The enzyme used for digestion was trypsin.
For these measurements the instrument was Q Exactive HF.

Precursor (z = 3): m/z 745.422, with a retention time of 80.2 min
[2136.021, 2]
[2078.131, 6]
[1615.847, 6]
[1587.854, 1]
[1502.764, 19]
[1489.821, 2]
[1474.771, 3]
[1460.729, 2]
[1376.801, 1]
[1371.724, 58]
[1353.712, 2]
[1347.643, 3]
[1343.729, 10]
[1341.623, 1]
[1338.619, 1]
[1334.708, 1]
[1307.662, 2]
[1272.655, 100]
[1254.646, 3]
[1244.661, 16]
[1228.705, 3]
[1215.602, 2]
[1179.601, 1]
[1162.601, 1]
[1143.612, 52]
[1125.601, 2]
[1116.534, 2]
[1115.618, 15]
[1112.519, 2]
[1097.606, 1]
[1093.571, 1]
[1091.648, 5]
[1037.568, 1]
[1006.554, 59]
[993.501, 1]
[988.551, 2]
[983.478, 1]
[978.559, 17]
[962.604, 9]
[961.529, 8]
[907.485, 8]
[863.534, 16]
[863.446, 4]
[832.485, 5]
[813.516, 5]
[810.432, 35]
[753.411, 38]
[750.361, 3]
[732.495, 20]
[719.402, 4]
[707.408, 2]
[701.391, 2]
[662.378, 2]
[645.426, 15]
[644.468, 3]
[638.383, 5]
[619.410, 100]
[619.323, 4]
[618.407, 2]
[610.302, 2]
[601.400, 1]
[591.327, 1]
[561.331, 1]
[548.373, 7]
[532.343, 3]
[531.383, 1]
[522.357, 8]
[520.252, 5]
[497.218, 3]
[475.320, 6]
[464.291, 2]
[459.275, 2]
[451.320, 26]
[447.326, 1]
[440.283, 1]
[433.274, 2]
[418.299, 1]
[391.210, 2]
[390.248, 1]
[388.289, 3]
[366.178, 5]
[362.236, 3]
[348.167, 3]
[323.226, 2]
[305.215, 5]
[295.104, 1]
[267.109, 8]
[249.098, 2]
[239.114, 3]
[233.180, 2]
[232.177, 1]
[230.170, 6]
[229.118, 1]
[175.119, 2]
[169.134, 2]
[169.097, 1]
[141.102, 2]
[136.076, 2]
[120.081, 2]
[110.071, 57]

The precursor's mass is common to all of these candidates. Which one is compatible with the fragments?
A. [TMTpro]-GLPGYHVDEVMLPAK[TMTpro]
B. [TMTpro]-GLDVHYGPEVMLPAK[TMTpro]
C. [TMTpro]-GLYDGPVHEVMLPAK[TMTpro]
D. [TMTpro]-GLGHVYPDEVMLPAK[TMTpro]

Option: C; peptide: [TMTpro]-GLYDGPVHEVMLPAK[TMTpro]. Matched b and y ions stand at 14 for A, 14 for B, 20 for C and 15 for D.

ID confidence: 99%
Ion assignments:
y1 +K[TMTpro]	451.320
y2 +A	522.357
y3 +P	619.410
y4 +L	732.495
y5 +M	863.534
y6 +V	962.604
y7 +E	1091.648
y8 +H	1228.705
b1 +[TMTpro]-G	362.236
b2 +L	475.320
b3 +Y	638.383
b4 +D	753.411
b5 +G	810.432
b6 +P	907.485
b7 +V	1006.554
b8 +H	1143.612
b9 +E	1272.655
b10 +V	1371.724
b11 +M	1502.764
b12 +L	1615.847
y3-H2O	601.400
b7-H2O	988.551
b8-H2O	1125.601
b9-H2O	1254.646
b10-H2O	1353.712
a2	447.326
a7	978.559
a8	1115.618
a9	1244.661
a10	1343.729
a11	1474.771
a12	1587.854
int(PA-CO)	141.102
int(PA)	169.097
int(EV)	229.118
int(HE-CO)	239.114
int(HE-H2O)	249.098
int(HE)	267.109
int(VHE-H2O)	348.167
int(VHE)	366.178
int(GPVH)	391.210
int(HEVM)	497.218
Imm-H	110.071
Imm-Y	136.076
whole tag	305.215